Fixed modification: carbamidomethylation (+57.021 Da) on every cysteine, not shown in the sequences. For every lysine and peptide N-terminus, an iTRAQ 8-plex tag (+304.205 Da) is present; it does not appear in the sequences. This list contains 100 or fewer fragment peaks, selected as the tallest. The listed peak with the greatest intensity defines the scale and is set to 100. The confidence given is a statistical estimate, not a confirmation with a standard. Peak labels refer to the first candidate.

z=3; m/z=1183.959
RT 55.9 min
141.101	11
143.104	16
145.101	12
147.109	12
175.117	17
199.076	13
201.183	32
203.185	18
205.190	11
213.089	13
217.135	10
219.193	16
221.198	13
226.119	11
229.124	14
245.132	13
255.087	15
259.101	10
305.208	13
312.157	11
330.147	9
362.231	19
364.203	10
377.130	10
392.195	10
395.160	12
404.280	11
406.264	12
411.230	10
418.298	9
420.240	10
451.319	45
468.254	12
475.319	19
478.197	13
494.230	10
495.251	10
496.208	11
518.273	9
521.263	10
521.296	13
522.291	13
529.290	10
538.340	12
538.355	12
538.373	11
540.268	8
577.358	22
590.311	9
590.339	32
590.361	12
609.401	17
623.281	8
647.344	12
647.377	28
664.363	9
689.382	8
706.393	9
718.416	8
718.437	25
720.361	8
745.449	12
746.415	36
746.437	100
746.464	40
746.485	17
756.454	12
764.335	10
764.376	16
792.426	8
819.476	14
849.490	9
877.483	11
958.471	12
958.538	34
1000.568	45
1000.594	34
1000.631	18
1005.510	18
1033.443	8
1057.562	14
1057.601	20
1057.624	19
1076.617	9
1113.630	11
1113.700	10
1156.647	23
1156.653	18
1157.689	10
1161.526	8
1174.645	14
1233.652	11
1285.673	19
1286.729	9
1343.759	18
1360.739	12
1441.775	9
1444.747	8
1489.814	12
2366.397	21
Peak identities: y1 +K at 451.319 | y2 +S at 538.355 | y4 +FA at 756.454 | y6 +PF at 1000.568 | y9 +TEL at 1343.759 | b1 +G at 362.231 | b2 +L at 475.319 | b3 +N(deam) at 590.339 | b4 +G at 647.377 | b5 +V at 746.437 | b8 +PDV at 1057.601 | b9 +V at 1156.653 | b10 +E at 1285.673 | y13-H2O^2 at 877.483 | a5 at 718.437 | internal-VPD at 312.157 | internal-PFF at 392.195 | internal-PDVVE at 540.268
Assignment: GLN(deam)GVPDVVECSFVQSNVTELPFFASK (confidence 99%)
Calculated monoisotopic mass: 3548.8322 Da | Bonds covered: 13 of 26 | Precursor neutral mass: 3548.855 Da | Residues whose order the peaks leave open: P6-V8, C11-V18, T19-L21, P22-F23, F24-A25

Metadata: The sample derives from Arachis hypogaea. The protein sample was treated with trypsin for digestion. Recorded on TripleTOF 5600.